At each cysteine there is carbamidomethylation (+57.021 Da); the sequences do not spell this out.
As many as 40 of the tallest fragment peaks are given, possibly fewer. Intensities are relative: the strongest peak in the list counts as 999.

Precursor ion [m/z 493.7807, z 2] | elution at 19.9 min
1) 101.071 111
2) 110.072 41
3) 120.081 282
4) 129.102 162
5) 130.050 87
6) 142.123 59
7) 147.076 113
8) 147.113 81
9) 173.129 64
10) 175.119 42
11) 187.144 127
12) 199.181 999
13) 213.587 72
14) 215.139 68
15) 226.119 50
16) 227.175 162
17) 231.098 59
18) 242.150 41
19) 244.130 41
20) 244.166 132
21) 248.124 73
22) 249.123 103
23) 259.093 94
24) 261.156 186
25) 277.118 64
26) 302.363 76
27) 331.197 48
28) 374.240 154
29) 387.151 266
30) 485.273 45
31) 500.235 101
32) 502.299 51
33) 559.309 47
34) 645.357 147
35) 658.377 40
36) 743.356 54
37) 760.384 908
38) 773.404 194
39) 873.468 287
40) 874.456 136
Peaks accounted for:
ion	m/z
y1 +K	147.113
y2 +N	261.156
y3 +L	374.240
y4 +Q	502.299
y5 +E(me)	645.357
y6 +D	760.384
y7 +I	873.468
b2 +II	227.175
y1-H2O	129.102
y2-NH3	244.130
y6-NH3	743.356
a2	199.181
int. DE(me)-CO	231.098
int. QL	242.150
int. DE(me)	259.093
int. DE(me)Q	387.151
int. IDE(me)Q	500.235
Imm-Q	101.071
First choice: IIDE(me)QLNK
Probability correct: 90%
Modified residues: methylation on E4
Calculated monoisotopic mass: 985.5444 Da
Cleavages seen: 7 of 7
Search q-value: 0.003
Protein match: DotC (dotC, A0A128XJK1)
Precursor neutral mass: 985.547 Da
Stretches of unproven order: none

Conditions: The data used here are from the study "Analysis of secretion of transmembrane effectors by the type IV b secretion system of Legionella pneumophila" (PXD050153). The sample was sourced from Legionella pneumophila. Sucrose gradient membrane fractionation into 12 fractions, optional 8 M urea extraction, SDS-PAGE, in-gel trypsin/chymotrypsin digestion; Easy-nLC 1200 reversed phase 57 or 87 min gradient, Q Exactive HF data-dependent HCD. The protein sample was treated with trypsin for digestion. Fragmented by HCD.